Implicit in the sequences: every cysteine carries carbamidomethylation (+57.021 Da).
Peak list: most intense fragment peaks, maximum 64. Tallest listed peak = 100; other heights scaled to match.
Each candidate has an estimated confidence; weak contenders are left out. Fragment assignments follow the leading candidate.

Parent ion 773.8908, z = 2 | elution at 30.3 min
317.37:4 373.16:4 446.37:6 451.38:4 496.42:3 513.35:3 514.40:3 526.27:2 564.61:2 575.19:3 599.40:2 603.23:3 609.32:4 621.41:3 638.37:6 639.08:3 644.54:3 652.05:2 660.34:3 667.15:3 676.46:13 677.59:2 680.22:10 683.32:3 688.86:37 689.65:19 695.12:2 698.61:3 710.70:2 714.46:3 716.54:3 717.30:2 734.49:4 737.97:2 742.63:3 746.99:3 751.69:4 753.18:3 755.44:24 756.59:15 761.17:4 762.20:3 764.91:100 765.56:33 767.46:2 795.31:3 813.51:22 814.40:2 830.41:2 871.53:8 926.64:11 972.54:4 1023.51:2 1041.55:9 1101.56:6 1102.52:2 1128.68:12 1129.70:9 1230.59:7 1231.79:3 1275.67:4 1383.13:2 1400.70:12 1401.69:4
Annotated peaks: 317.37 [y3 +GIK], 446.37 [y4 +E], 676.46 [y6 +TE], 813.51 [y7 +H], 926.64 [y8 +L], 1041.55 [y9 +D], 1128.68 [y10 +S], 1275.67 [y11 +F], 638.37 [y11²⁺], 688.86 [y12²⁺ +T], 621.41 [b6], 734.49 [b7 +L], 871.53 [b8 +H], 972.54 [b9 +T], 1101.56 [b10 +E], 1230.59 [b11 +E], 1400.70 [b13 +GI], 1023.51 [y9-H2O], 680.22 [y12-H2O²⁺], 716.54 [b7-H2O], 764.91 [prec-H2O²⁺], 677.59 [y6 13C], 814.40 [y7 13C], 1102.52 [b10 13C], 1129.70 [y10 13C], 1231.79 [b11 13C], 1401.69 [b13 13C]
Rank 1: AVTFSDLHTEEGIK - high
PTMs: none; Elemental formula: C68H107N17O24; Calculated monoisotopic mass: 1545.7675 Da; Error: -0.3 ppm; Matched intensity: 62%; Bond coverage: 11 of 13; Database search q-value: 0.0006; Order taken from the database: A1-V2, G12-I13

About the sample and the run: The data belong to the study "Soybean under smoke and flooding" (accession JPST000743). Experimental condition: organism: Glycine max. Proteolysis was carried out with trypsin. Measurements were performed with LTQ Orbitrap as the instrument. Expect fragment mass errors of up to 0.5 m/z.